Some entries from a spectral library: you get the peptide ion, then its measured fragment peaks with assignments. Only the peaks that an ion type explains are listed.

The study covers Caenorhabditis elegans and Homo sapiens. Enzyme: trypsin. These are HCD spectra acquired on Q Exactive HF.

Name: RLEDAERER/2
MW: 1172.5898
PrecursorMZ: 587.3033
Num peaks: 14
86.097 7 Imm-L/I
102.055 8 Imm-E
112.087 9 Imm-R-NH3
157.109 13 y1-H2O
158.092 15 y1-NH3
175.119 68 y1
399.234 7 b3
500.246 10 b8^2+
500.741 7 y8-NH3^2+
509.251 52 y8^2+
514.262 22 b4
578.297 78 parent-H2O^2+
578.792 100 parent-NH3^2+
660.344 9 y5
P(correct): 95%

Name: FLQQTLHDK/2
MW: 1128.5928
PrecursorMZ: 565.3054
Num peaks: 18
84.045 19 Imm-Q-NH3
84.082 28 Imm-K-NH3
86.097 100 Imm-L/I
101.071 31 Imm-Q
110.072 59 Imm-H
120.081 87 Imm-F
129.102 51 y1-H2O
130.086 24 y1-NH3
147.113 50 y1
233.165 62 a2
251.151 14 LH internal
253.093 13 HD internal
261.160 12 b2
262.140 11 y2
399.199 30 y3
426.713 11 y7-NH3^2+
852.424 19 y7-NH3
869.449 14 y7
P(correct): 99%